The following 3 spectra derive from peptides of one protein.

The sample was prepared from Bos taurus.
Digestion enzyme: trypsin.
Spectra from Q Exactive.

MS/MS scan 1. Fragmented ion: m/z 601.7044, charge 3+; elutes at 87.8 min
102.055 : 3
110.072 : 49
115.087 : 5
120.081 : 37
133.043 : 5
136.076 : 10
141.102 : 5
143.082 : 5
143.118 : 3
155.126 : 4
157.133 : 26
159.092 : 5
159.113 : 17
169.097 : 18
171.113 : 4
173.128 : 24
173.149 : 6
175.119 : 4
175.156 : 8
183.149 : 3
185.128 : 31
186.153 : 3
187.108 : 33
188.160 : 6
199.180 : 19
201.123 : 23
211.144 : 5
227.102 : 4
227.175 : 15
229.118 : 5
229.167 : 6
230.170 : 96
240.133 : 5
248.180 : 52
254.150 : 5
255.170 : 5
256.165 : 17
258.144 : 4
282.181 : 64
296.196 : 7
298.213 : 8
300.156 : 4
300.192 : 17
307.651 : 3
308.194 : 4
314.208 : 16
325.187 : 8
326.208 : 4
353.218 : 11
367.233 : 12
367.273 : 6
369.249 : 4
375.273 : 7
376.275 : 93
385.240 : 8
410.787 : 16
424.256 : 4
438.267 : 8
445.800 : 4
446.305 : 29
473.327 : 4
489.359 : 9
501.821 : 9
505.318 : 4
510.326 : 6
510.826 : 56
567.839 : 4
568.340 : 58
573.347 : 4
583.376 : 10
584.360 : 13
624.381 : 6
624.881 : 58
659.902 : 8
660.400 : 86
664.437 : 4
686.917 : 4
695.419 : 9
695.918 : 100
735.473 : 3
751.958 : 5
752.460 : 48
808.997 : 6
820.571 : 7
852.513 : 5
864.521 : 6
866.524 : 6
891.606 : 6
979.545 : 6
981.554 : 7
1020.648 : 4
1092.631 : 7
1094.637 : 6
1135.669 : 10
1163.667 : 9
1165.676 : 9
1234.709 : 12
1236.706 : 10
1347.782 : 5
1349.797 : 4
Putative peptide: VSILAAIDEASK(+229.16)K(+229.16) (secure)
Annotated peaks: 102.06: immonium E | 115.09: int(AA-CO) | 143.08: int(AA) | 157.13: int(LA-CO) | 159.11: a2 | 169.10: b2-H2O | 173.13: int(SI-CO) | 185.13: int(LA) | 187.11: b2 | 199.18: int(IL-CO) | 201.12: int(SI) | 227.18: int(IL) | 229.12: int(ID) | 230.17: whole tag | 256.17: int(LAA) | 282.18: b3-H2O | 296.20: int(SIL-H2O) | 298.21: int(ILA) | 300.16: int(AID) | 300.19: b3 | 314.21: int(SIL) | 367.27: y2++ | 369.25: int(ILAA) | 376.28: y1 | 410.79: y3++ | 446.31: y4++ | 501.82: y5-H2O++ | 510.83: y5++ | 568.34: y6++ | 624.88: y7++ | 660.40: y8++ | 686.92: y9-H2O++ | 695.92: y9++ | 752.46: y10++ | 809.00: y11++ | 820.57: y3 | 852.51: y12++ | 891.61: y4 | 1020.65: y5 | 1135.67: y6

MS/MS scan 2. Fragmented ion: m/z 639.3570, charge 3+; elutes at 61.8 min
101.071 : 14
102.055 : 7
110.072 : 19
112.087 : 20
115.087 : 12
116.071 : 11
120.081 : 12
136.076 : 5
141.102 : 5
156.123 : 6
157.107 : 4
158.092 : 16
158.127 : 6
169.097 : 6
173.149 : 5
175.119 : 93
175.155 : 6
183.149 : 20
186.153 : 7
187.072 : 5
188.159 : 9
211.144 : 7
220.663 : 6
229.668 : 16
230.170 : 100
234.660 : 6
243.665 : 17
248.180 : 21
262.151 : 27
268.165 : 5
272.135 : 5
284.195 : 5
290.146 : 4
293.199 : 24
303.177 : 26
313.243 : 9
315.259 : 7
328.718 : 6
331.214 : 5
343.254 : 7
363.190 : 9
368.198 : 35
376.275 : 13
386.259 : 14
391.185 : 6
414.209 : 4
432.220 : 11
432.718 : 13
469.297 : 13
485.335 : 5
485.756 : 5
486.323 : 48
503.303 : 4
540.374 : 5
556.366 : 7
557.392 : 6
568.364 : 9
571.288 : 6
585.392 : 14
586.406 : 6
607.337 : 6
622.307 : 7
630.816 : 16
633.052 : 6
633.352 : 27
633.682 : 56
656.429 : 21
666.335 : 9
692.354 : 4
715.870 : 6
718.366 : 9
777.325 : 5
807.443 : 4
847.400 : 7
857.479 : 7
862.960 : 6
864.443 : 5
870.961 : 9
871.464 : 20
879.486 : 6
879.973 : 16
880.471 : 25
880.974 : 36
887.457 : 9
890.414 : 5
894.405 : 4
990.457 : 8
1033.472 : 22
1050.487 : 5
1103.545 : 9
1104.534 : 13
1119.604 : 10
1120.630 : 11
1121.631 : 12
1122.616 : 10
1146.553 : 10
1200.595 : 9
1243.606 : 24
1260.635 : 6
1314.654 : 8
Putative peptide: QK(+229.16)VAPLGEEFREGAR (secure)
Annotated peaks: 101.07: a1 | 102.06: immonium E | 112.09: immonium R-NH3 | 120.08: immonium F | 141.10: int(AP-CO) | 157.11: y1-H2O | 158.09: y1-NH3 | 169.10: int(AP) | 175.12: y1 | 183.15: int(PL-CO) | 187.07: int(GE) | 211.14: int(PL) | 230.17: whole tag | 234.66: b2-H2O++ | 243.67: b2++ | 268.17: int(VAP) | 284.20: b3-H2O++ | 293.20: b3++ | 303.18: y3 | 328.72: b4++ | 368.20: y6++ | 414.21: y4-H2O | 432.22: y4 | 432.72: y7++ | 469.30: b2-NH3 | 486.32: b2 | 557.39: a3 | 568.36: b3-NH3 | 571.29: y5-NH3 | 585.39: b3 | 622.31: y11-NH3++ | 630.82: y11++ | 633.35: prec-H2O+++ | 633.68: prec-NH3+++ | 656.43: b4 | 666.34: y12++ | 715.87: y13++ | 718.37: y6-NH3 | 807.44: b12++ | 847.40: y7-NH3 | 862.96: b14-NH3++ | 871.46: b14++ | 1033.47: y9-NH3 | 1050.49: y9 | 1146.55: y10-NH3 | 1243.61: y11-NH3 | 1260.64: y11 | 1314.65: y12-NH3

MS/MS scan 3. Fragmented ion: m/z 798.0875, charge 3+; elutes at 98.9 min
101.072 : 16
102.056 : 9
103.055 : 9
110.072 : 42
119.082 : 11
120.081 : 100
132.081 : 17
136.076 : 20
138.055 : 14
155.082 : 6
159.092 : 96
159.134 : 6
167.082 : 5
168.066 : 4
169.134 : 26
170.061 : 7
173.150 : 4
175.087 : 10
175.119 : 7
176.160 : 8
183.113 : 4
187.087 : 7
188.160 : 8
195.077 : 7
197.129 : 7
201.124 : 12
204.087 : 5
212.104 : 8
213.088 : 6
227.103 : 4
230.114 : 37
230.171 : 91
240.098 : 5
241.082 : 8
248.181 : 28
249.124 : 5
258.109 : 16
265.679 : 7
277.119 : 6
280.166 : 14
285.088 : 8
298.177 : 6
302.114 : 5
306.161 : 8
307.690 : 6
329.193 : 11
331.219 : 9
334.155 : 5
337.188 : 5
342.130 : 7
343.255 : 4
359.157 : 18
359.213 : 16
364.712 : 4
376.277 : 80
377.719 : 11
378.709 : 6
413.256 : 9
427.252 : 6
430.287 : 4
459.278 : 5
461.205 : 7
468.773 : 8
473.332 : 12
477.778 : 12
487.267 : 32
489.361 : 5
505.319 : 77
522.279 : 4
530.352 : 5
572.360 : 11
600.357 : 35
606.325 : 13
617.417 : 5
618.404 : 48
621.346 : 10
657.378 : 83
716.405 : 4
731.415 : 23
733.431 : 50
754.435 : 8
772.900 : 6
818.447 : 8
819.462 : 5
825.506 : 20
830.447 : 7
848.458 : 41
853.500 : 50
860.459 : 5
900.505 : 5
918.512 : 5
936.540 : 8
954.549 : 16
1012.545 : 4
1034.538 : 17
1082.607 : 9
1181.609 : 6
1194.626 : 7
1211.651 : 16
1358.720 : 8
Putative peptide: (+229.16)-EQLGPVTQEFWDN(+0.98)LEK(+229.16) (secure)
Annotated peaks: 101.07: immonium Q | 102.06: immonium E | 120.08: immonium F | 155.08: int(GP) | 159.09: immonium W | 169.13: int(PV-CO) | 183.11: int(VT-H2O) | 197.13: int(PV) | 201.12: int(VT) | 212.10: int(TQ-H2O) | 230.11: int(TQ) | 230.17: whole tag | 240.10: int(QE-H2O) | 249.12: int(EF-CO) | 258.11: int(QE) | 277.12: int(EF) | 280.17: int(PVT-H2O) | 298.18: int(PVT) | 302.11: int(WD) | 306.16: int(FW-CO) | 331.22: a1 | 334.16: int(FW) | 359.16: int(TQE) | 359.21: b1 | 376.28: y1 | 459.28: a2 | 487.27: b2 | 505.32: y2 | 572.36: a3 | 600.36: b3 | 618.40: y3 | 657.38: b4 | 716.41: y4-NH3 | 733.43: y4 | 754.44: b5 | 825.51: a6 | 830.45: y5-H2O | 848.46: y5 | 853.50: b6 | 936.54: b7-H2O | 954.55: b7 | 1034.54: y6 | 1082.61: b8 | 1181.61: y7 | 1194.63: b9-NH3 | 1211.65: b9 | 1358.72: b10

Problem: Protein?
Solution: Apolipoprotein A-I (APOA1, P15497).

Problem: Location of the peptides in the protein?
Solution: EQLGPVTQEFWDNLEK (85-100), QKVAPLGEEFREGAR (140-154), VSILAAIDEASKK (249-261).

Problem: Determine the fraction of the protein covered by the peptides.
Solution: In residues: 44 of 265, or 17%.